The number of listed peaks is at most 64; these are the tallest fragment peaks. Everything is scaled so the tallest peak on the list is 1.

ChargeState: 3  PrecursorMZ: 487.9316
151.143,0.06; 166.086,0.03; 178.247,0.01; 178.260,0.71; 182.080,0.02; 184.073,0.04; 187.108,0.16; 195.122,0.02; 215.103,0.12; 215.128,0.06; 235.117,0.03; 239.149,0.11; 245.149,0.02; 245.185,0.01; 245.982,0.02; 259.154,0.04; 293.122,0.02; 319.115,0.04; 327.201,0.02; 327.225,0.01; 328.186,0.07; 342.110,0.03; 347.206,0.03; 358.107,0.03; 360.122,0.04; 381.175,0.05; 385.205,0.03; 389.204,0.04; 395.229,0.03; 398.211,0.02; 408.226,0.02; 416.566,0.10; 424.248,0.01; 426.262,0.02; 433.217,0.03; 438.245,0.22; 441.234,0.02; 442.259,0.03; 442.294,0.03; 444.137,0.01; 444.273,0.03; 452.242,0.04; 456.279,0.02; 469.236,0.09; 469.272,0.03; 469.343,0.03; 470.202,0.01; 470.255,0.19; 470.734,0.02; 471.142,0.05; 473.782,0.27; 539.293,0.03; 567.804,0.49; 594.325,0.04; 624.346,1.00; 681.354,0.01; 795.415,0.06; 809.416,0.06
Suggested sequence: DVIGVLRDQQRY
Estimated confidence: 90%
Other candidates: none found
Mods: none; Precursor mass error: -0.4 ppm; Bond coverage: 5 of 11; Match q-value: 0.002; Protein: Nitric oxide synthase 3 (NOS3, P29474); Location: 1144-1155; Taxon: Homo sapiens; Neutral mass: 1460.773 Da
Fragment matches: 182.080: y1; 187.108: a2; 215.103: b2; 328.186: b3; 385.205: b4; 416.566: y10 3+; 433.217: y6 2+; 539.293: y8 2+; 567.804: y9 2+; 624.346: y10 2+

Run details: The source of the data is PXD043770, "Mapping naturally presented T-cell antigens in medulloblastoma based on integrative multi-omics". The sample comes from Homo sapiens. Experimental condition: material: brain tumor tissue; clinical group: medulloblastoma; extract: HLA class I immunoprecipitation (W6/32). The analysis was done without digesting the sample with a protease. For these measurements the instrument was Orbitrap Fusion Lumos and fragmentation was done by CID.